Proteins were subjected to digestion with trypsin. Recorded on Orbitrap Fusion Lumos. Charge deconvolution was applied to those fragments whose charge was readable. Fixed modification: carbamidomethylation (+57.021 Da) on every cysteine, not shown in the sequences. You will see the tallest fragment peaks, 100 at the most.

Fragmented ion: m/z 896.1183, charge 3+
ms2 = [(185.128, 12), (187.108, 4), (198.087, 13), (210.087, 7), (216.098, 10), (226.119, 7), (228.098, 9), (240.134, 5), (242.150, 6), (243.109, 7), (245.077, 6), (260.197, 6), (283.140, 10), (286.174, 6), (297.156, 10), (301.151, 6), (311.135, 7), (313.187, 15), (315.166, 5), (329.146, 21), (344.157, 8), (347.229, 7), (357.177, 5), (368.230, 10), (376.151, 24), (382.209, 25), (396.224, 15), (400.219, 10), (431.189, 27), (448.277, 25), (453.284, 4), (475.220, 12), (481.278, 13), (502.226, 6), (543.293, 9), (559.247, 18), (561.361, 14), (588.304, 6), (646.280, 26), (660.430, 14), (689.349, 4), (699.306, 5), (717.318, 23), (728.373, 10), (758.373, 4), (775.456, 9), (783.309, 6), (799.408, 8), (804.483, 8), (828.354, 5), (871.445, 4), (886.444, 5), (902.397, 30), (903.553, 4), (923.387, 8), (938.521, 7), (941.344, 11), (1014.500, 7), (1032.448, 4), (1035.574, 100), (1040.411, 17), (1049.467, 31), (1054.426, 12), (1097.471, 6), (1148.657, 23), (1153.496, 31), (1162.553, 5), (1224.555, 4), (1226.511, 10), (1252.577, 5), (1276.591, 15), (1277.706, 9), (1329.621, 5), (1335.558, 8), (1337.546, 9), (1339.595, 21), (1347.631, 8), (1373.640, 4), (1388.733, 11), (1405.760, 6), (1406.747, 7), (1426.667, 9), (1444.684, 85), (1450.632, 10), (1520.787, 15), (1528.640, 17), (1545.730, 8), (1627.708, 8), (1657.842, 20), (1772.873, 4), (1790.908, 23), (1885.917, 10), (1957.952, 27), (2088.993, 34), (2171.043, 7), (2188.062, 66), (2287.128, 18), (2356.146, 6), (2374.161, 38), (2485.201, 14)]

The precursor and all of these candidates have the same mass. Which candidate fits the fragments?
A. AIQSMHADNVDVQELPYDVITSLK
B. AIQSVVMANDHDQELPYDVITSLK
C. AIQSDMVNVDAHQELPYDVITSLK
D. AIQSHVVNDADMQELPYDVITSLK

B; AIQSVVMANDHDQELPYDVITSLK.

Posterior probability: 99%
Annotation: b2 (185.13); internal SV (187.11); internal QS-H2O (198.09); internal QS (216.10); internal IQ (242.15); y2 (260.20); internal SVV (286.17); internal QSV-H2O (297.16); b3 (313.19); internal QSV (315.17); y3 (347.23); internal PYD (376.15); b4-H2O (382.21); b4 (400.22); y4 (448.28); internal PYDV (475.22); b5-H2O (481.28); y5 (561.36); internal PYDVI (588.30); y6 (660.43); internal PYDVIT (689.35); y7 (775.46); y8 (938.52); y9 (1035.57); y10 (1148.66); y11 (1277.71); y12-NH3 (1388.73); y12 (1405.76); y13 (1520.79); y14 (1657.84); y15 (1772.87); y17 (1957.95); y18 (2088.99); y19-NH3 (2171.04); y19 (2188.06); y20 (2287.13); y21-H2O (2356.15); y21 (2374.16); y22-NH3 (2485.20)